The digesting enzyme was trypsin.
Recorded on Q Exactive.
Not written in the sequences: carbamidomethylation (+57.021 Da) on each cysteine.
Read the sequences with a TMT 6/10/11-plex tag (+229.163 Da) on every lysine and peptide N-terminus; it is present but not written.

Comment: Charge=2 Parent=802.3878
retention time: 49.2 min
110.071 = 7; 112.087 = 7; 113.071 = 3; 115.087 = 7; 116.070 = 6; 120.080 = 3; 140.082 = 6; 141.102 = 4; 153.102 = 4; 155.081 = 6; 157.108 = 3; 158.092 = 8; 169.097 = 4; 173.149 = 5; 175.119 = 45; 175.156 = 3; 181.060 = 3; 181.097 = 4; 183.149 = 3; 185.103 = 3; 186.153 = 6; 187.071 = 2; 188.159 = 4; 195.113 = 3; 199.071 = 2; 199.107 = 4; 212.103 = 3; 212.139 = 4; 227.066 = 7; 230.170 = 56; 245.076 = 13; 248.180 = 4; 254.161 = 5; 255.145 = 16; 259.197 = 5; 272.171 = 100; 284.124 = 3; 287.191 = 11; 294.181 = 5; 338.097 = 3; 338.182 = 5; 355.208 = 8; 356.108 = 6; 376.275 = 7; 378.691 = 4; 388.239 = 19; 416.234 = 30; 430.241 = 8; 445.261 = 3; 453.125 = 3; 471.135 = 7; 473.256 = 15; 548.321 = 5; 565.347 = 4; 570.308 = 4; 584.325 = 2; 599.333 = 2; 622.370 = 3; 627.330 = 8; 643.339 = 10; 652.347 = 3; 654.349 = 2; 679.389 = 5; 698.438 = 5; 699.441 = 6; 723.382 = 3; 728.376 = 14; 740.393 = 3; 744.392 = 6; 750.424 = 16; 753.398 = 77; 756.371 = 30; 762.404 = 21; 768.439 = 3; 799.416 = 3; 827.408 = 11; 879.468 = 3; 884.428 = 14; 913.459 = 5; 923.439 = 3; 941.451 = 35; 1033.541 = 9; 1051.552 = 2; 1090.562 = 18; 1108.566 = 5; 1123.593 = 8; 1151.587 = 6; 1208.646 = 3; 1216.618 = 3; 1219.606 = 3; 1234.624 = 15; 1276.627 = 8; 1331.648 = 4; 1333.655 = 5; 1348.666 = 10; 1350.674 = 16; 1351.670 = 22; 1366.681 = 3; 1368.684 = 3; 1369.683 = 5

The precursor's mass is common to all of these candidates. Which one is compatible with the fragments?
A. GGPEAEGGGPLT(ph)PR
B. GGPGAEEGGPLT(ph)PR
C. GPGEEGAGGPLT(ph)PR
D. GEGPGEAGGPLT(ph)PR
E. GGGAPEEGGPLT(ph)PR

GEGPGEAGGPLT(ph)PR (D). Count the b and y ions that match: 8 for A, 7 for B, 9 for C, 12 for D and 7 for E.

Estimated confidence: 0.99
Ions assigned: 175.119 is y1; 272.171 is y2; 287.191 is b1; 416.234 is b2; 473.256 is b3; 570.308 is b4; 627.330 is b5; 756.371 is b6; 827.408 is b7; 884.428 is b8; 941.451 is b9; 1151.587 is b11; 157.108 is y1-H2O; 158.092 is y1-NH3; 254.161 is y2-H2O; 255.145 is y2-NH3; 355.208 is y3-H3PO4; 565.347 is y5-H3PO4; 622.370 is y6-H3PO4; 679.389 is y7-H3PO4; 750.424 is y8-H3PO4; 879.468 is y9-H3PO4; 1033.541 is y11-H3PO4; 1090.562 is y12-H3PO4; 1219.606 is y13-H3PO4; 923.439 is b9-H2O; 1234.624 is b12-H3PO4; 259.197 is a1; 388.239 is a2; 445.261 is a3; 599.333 is a5; 728.376 is a6; 799.416 is a7; 913.459 is a9; 1123.593 is a11; 753.398 is prec-H3PO4++; 155.081 is int GP; 187.071 is int EG; 212.103 is int GPG; 284.124 is int EGP; 112.087 is immonium R-NH3; 230.170 is intact tag